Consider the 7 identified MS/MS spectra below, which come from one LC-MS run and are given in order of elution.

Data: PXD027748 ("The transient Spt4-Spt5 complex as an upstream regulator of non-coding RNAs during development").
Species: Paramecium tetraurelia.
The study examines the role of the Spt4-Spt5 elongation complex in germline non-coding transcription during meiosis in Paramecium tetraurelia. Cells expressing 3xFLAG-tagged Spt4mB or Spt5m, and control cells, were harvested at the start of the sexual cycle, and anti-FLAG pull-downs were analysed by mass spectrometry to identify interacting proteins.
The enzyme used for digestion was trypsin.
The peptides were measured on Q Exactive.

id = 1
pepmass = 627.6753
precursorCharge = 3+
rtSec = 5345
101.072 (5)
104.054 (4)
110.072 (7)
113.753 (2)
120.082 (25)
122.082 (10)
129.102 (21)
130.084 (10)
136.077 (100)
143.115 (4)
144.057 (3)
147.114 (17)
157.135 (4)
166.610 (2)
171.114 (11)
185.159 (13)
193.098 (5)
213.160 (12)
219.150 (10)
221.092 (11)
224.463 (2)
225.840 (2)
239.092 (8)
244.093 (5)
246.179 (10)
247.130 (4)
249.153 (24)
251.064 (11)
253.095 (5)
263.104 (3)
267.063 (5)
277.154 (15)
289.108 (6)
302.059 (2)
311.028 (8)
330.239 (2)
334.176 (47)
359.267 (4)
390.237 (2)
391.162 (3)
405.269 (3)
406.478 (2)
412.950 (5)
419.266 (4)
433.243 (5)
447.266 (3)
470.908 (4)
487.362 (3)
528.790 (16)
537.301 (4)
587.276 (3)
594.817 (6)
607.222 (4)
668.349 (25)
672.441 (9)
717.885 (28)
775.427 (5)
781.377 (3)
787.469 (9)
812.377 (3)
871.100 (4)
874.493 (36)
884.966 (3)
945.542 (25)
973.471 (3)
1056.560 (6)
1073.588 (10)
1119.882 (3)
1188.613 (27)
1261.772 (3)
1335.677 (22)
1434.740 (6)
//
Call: IGYIVFDQASDANKLVK
Match confidence: firm
Mods: none
Fragment matches: 101.072 imm. Q, 120.082 imm. F, 129.102 y1-H2O+, 130.084 y1-NH3+, 136.077 imm. Y, 143.115 a2+, 147.114 y1+, 171.114 b2+, 193.098 internal-GY-CO, 213.160 internal-IV, 221.092 internal-GY, 244.093 internal-DQ, 246.179 y2+, 263.104 internal-FD, 277.154 internal-YI, 334.176 b3+, 359.267 y3+, 391.162 internal-FDQ, 419.266 a4+, 433.243 internal-GYIV, 447.266 b4+, 487.362 y4+, 528.790 y10-NH3++, 537.301 y10++, 594.817 y11++, 668.349 y12++, 672.441 y6+, 717.885 y13++, 787.469 y7+, 874.493 y8+, 945.542 y9+, 1056.560 y10-NH3+, 1073.588 y10+, 1188.613 y11+, 1335.677 y12+, 1434.740 y13+

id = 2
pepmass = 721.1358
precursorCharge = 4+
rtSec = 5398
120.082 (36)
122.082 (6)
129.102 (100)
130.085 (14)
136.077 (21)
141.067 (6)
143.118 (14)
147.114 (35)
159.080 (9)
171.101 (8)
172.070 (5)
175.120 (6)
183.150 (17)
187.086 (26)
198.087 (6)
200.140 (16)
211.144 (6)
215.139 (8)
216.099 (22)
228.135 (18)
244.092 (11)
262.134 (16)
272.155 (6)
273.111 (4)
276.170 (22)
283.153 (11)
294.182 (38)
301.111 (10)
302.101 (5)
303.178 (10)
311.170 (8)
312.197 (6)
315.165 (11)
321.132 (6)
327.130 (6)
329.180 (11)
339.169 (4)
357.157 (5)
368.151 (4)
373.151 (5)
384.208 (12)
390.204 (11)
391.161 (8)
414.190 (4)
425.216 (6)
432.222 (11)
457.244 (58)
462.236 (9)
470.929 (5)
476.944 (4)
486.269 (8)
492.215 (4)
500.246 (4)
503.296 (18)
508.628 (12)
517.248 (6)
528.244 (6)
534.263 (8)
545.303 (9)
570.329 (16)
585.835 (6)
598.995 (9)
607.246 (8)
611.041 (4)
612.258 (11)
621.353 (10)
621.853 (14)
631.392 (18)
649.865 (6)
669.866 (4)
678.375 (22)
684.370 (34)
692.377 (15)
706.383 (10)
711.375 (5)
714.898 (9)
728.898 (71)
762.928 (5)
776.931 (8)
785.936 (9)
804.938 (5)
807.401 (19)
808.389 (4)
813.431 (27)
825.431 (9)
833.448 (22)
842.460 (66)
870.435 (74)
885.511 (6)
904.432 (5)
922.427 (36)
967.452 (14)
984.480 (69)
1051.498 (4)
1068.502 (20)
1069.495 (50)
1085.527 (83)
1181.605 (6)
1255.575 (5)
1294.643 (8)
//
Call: FKNLKPITNNAGGTLGGITNGENIYFK
Match confidence: firm
Mods: none
Source protein: chorismate synthase (GSPATT00016892001, A0DHI8)
Position in protein: 275-301
Organism: Paramecium tetraurelia
Fragment matches: 120.082 imm. F, 129.102 y1-H2O+, 130.085 y1-NH3+, 136.077 imm. Y, 147.114 y1+, 172.070 internal-NG, 183.150 internal-PI-CO, 198.087 internal-TN-H2O, 200.140 internal-NL-CO, 211.144 internal-PI, 215.139 internal-IT, 216.099 internal-TN, 228.135 internal-NL, 244.092 internal-EN, 276.170 b2+, 294.182 y2+, 311.170 internal-ITN-H2O, 329.180 internal-ITN, 457.244 y3+, 486.269 b14+++, 503.296 b4+, 534.263 y9-H2O++, 570.329 y4+, 585.835 b10++, 621.353 b11++, 621.853 b11++ iso1, 631.392 b5+, 649.865 b12++, 669.866 b13-NH3++, 678.375 b13++, 684.370 y5+, 728.898 b14++, 776.931 b15-NH3++, 842.460 b17++, 870.435 y7+, 967.452 y8-NH3+, 984.480 y8+, 1068.502 y9-NH3+, 1085.527 y9+, 1294.643 y12-H2O+

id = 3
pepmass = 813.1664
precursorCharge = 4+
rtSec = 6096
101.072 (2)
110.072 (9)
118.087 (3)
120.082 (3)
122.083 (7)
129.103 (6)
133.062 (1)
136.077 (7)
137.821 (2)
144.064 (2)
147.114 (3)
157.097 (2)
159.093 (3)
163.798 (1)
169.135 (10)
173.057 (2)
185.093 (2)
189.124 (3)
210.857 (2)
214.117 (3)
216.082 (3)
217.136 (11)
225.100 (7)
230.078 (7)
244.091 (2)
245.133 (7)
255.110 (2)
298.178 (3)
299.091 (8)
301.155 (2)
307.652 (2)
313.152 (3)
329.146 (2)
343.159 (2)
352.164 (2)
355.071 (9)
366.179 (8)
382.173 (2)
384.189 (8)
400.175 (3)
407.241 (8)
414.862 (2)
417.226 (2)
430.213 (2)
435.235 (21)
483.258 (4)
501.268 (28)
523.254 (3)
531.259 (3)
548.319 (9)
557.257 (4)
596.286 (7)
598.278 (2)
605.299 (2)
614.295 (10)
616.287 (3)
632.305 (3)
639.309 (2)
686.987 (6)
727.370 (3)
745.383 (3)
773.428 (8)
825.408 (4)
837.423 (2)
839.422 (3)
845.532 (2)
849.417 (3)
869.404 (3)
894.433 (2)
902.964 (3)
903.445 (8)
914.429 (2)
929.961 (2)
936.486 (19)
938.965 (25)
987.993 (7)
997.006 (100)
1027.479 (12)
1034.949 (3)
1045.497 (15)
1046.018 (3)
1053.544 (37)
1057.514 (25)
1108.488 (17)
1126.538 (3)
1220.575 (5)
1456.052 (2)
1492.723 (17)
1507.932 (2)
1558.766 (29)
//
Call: LMANTTIADGGVLPSIHPQLYPSKEDPSQAV
Match confidence: firm
Mods: none
Source protein: Histone H2A (GSPATT00013999001, A0BED6)
Position in protein: 103-133
Organism: Paramecium tetraurelia
Fragment matches: 101.072 imm. Q, 110.072 imm. H, 118.087 y1+, 129.103 internal-GV-CO, 136.077 imm. Y, 157.097 internal-GV, 173.057 internal-DG, 185.093 internal-PS, 189.124 y2+, 214.117 internal-GGV, 217.136 a2+, 230.078 internal-DGG, 244.091 internal-ADG, 245.133 b2+, 298.178 internal-LPS, 313.152 internal-PSQ, 329.146 internal-DGGV, 384.189 internal-PSQA, 430.213 b4+, 435.235 internal-PSIH, 483.258 y5-H2O+, 501.268 y5+, 531.259 b5+, 557.257 internal-PSKED, 598.278 y6-H2O+, 614.295 b6-H2O+, 616.287 y6+, 632.305 b6+, 727.370 b7-H2O+, 745.383 b7+, 837.423 b17-H2O++, 839.422 y15-H2O++, 914.429 b9-NH3+, 987.993 y18-H2O++, 997.006 y18++, 1027.479 b11-H2O+, 1045.497 b11+, 1053.544 y19++, 1057.514 y10+, 1126.538 b12-H2O+, 1220.575 y11+, 1558.766 y14+

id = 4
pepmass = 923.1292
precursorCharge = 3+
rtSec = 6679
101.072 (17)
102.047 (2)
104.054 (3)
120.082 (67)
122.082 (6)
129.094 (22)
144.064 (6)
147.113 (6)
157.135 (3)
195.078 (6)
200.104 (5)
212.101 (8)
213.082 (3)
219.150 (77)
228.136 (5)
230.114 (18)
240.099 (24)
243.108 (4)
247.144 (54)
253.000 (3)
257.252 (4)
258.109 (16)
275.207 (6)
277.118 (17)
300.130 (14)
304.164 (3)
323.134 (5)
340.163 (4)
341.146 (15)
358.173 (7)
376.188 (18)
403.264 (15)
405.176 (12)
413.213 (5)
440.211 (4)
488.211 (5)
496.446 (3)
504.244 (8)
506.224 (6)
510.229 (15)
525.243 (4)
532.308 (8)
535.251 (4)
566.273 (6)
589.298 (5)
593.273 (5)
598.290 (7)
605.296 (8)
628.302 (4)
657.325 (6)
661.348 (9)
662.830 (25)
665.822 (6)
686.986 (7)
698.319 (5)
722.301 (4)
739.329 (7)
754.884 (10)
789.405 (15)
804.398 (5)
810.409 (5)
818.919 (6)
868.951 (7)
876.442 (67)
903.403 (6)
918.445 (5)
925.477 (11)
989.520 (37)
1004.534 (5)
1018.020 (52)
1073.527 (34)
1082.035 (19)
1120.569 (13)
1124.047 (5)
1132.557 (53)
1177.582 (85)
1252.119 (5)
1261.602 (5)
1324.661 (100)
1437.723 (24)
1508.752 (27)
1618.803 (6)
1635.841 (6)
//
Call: VFEQTQGQNVQAIFGMLSQEEQKK
Match confidence: firm
Mods: none
Source protein: TOG domain-containing protein (GSPATT00035072001, A0C475)
Position in protein: 1048-1071
Organism: Paramecium tetraurelia
Fragment matches: 101.072 imm. Q, 104.054 imm. M, 120.082 imm. F, 147.113 y1+, 200.104 internal-QA, 212.101 internal-QT-H2O, 219.150 a2+, 228.136 internal-VQ, 230.114 internal-QT, 240.099 internal-EQ-H2O, 243.108 internal-QN, 247.144 b2+, 258.109 internal-EQ, 275.207 y2+, 277.118 internal-FE, 300.130 internal-GQN, 358.173 b3-H2O+, 376.188 b3+, 403.264 y3+, 405.176 internal-FEQ, 413.213 internal-NVQA, 504.244 b4+, 506.224 internal-FEQT, 532.308 y4+, 589.298 y10++, 605.296 b5+, 661.348 y5+, 662.830 y11++, 754.884 y13++, 789.405 y6+, 810.409 y14-NH3++, 818.919 y14++, 876.442 y7+, 918.445 b8+, 925.477 y16++, 989.520 y8+, 1018.020 y18++, 1073.527 y19-NH3++, 1082.035 y19++, 1120.569 y9+, 1124.047 y20-NH3++, 1132.557 y20++, 1177.582 y10+, 1252.119 y22-H2O++, 1324.661 y11+, 1437.723 y12+, 1508.752 y13+, 1618.803 y14-H2O+

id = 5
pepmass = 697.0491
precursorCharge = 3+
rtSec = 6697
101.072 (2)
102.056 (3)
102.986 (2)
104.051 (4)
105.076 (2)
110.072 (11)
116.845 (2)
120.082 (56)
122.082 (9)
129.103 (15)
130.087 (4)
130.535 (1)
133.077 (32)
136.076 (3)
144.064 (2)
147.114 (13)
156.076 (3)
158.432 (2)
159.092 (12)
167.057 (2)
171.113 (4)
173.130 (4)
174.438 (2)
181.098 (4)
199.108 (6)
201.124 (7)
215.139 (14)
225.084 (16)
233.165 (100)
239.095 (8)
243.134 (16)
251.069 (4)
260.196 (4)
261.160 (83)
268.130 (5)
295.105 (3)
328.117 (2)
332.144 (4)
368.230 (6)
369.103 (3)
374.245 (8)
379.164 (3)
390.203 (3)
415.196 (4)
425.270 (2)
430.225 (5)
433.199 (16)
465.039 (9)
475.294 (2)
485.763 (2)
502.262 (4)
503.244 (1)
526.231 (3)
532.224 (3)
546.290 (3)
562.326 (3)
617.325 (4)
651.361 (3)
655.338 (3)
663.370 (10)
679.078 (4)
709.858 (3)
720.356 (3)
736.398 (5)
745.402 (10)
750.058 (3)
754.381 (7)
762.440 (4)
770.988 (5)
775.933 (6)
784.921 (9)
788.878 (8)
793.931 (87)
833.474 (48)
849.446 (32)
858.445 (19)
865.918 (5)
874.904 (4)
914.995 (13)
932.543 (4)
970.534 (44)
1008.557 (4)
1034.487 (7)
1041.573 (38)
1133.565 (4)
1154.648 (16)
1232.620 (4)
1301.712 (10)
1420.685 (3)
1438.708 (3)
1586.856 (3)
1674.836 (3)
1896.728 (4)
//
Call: IFIEPTSFIAHGLTSNTLK
Match confidence: firm
Mods: none
Source protein: AMP-dependent synthetase/ligase domain-containing protein (GSPATT00005296001, A0BPS9)
Position in protein: 621-639
Organism: Paramecium tetraurelia
Fragment matches: 102.056 imm. E, 110.072 imm. H, 120.082 imm. F, 129.103 y1-H2O+, 130.087 y1-NH3+, 147.114 y1+, 171.113 internal-GL, 181.098 internal-PT-H2O, 199.108 internal-PT, 215.139 internal-LT, 233.165 a2+, 243.134 internal-IE, 260.196 y2+, 261.160 b2+, 374.245 b3+, 390.203 internal-FIE, 475.294 y4+, 485.763 y9++, 546.290 internal-PTSFI, 562.326 y5+, 651.361 y12++, 663.370 y6+, 736.398 y14-H2O++, 745.402 y14++, 784.921 y15-H2O++, 793.931 y15++, 833.474 y8+, 849.446 y16-H2O++, 858.445 y16++, 914.995 y17++, 970.534 y9+, 1041.573 y10+, 1154.648 y11+, 1301.712 y12+, 1586.856 y15+

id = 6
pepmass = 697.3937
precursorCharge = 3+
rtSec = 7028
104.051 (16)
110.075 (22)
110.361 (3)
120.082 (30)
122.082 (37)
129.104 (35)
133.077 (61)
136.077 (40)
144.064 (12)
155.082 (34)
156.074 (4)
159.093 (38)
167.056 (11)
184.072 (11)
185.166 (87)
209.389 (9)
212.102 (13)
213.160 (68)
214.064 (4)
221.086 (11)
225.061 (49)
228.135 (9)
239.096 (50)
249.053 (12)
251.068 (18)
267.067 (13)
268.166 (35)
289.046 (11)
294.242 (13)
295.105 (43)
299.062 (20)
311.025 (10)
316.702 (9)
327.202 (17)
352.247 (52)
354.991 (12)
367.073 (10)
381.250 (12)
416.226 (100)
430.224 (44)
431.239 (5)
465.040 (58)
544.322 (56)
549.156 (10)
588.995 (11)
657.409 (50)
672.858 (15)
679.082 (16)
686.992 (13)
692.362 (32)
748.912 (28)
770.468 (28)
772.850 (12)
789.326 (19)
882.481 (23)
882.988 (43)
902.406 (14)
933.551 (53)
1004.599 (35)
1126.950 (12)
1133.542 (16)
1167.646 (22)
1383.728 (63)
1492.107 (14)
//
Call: IVNPGLLSEYAYLLKPSGR
Match confidence: firm
Mods: none
Fragment matches: 136.077 imm. Y, 185.166 a2+, 213.160 b2+, 268.166 internal-PGL, 327.202 b3+, 381.250 internal-PGLL, 416.226 y4+, 544.322 y5+, 657.409 y6+, 692.362 y12++, 748.912 y13++, 882.481 y16++, 882.988 y16++ iso1, 933.551 y8+, 1004.599 y9+, 1167.646 y10+, 1383.728 y12+

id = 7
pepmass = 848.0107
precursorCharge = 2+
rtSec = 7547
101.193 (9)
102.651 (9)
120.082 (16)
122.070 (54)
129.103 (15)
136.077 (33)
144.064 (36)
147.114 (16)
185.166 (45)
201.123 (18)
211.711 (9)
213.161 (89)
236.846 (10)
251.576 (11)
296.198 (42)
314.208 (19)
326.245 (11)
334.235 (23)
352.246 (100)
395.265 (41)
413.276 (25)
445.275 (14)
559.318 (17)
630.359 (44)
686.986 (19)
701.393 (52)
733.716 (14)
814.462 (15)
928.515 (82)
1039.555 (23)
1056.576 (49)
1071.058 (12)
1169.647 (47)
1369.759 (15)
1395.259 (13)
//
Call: IVLSLLQNLAANAQVK
Match confidence: firm
Mods: none
Fragment matches: 129.103 y1-H2O+, 147.114 y1+, 185.166 a2+, 201.123 internal-LS, 213.161 b2+, 296.198 internal-LSL-H2O, 314.208 internal-LSL, 326.245 b3+, 395.265 b4-H2O+, 413.276 b4+, 445.275 y4+, 559.318 y5+, 630.359 y6+, 701.393 y7+, 928.515 y9+, 1039.555 y10-NH3+, 1056.576 y10+, 1169.647 y11+, 1369.759 y13+